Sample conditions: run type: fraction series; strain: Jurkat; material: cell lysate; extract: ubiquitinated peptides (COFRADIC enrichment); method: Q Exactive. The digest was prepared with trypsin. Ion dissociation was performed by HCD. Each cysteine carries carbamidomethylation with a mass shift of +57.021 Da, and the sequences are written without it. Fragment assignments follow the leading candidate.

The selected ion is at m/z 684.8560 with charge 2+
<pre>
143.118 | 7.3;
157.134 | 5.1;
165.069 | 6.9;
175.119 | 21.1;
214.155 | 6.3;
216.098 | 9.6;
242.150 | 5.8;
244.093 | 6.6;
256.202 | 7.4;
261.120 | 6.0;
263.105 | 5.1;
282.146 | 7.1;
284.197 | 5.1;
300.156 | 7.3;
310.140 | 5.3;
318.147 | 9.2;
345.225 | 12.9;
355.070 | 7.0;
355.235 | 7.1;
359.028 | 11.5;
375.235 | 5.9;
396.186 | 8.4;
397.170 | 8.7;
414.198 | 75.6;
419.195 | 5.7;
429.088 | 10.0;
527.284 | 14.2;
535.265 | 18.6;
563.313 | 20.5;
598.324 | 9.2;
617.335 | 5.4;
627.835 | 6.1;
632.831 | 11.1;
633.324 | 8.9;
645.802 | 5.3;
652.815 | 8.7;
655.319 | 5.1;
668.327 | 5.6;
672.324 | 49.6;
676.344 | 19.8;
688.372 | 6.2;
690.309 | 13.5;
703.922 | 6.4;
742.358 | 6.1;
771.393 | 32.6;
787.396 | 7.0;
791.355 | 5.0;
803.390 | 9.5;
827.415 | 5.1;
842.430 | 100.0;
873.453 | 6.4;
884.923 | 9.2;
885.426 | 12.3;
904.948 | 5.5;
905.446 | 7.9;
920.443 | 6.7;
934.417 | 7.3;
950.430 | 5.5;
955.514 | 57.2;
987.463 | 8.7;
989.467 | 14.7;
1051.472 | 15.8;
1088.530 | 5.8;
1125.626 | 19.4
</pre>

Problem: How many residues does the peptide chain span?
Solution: 11 residues in total.

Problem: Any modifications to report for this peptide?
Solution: Yes. On the peptide: acetylation on K3.

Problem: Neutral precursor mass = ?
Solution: From (m/z − 1.00728) × 2 we get 1367.697 Da.

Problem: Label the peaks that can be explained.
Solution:
- imm. K(ac), 143.118
- y1, 175.119
- a2, 216.098
- b2, 244.093
- internal-K(+42.01)I-CO, 256.202
- internal-EK(+42.01)-H2O, 282.146
- internal-K(+42.01)I, 284.197
- internal-EK(+42.01), 300.156
- internal-K(+42.01)IA, 355.235
- y3, 375.235
- b3-H2O, 396.186
- b3-NH3, 397.170
- b3, 414.198
- b4, 527.284
- y4, 535.265
- y9^2+, 563.313
- b5, 598.324
- y10^2+, 627.835
- y5, 672.324
- p-NH3^2+, 676.344
- y6, 771.393
- y7, 842.430
- y8, 955.514
- y9, 1125.626

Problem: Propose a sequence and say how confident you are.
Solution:
* NEK(+42.01)IAVHCTVR [98%]

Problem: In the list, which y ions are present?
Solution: y1, y3, y4, y5, y6, y7, y8, y9 and y10.